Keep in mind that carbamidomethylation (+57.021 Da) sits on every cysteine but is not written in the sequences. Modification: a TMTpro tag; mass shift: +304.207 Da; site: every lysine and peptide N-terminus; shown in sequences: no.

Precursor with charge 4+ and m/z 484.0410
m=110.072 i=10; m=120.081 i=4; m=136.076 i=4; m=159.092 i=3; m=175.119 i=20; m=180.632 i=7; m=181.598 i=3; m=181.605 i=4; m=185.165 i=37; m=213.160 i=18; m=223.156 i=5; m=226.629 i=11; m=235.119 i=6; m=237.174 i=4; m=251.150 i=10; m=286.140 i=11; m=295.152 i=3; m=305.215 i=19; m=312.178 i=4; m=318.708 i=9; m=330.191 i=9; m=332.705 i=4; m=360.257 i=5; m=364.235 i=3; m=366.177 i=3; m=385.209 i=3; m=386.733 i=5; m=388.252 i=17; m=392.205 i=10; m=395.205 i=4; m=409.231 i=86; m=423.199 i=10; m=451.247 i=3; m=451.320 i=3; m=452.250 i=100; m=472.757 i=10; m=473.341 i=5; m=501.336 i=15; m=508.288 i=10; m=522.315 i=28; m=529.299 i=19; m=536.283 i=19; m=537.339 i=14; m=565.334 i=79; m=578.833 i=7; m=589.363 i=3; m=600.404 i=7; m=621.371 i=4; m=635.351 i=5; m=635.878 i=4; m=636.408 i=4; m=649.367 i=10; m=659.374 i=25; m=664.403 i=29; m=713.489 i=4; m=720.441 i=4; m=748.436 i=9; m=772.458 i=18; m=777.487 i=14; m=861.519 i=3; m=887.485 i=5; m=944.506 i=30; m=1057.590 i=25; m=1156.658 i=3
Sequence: M[+15.9949]LVLVLGDLHIPHR, high
PTMs: oxidation on M1 | Formula: C82[13C]7H150N22[15N]2O21S | Calculated mass: 1932.1304 Da | Mass error: +2.3 ppm | Bonds covered: 13 of 13 | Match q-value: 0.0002 | Observed mass: 1932.135 Da | Residues the ladder does not order: none
Assignments: imm H 110.072, y1 175.119, int LV-CO 185.165, int LV 213.160, int LH-CO 223.156, int PH 235.119, int LH 251.150, int LGD 286.140, y2-NH3 295.152, intact tag 305.215, y2 312.178, y5 2+ 330.191, int LHI 364.235, int DLH 366.177, int VLGD 385.209, y6 2+ 386.733, y3-NH3 392.205, y3 409.231, int GDLH 423.199, b1 452.250, y8 2+ 472.757, b2-CH4SO 501.336, y4 522.315, y9 2+ 529.299, a2 537.339, b2 565.334, y10 2+ 578.833, b3-CH4SO 600.404, a3 636.408, y5 659.374, b3 664.403, b4-CH4SO 713.489, y6 772.458, b4 777.487, y7 887.485, y8 944.506, y9 1057.590, y10 1156.658

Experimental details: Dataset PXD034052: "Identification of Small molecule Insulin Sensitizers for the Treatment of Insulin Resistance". The sample derives from Mus musculus. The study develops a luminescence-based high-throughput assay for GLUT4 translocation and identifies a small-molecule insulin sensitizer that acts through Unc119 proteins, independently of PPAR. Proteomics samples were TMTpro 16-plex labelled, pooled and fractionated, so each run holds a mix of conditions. Sample details: multiplex: pooled TMTpro-16plex channels of mixed experimental conditions. Cleaved with trypsin. Precursors were fragmented using HCD; instrument: Orbitrap Eclipse.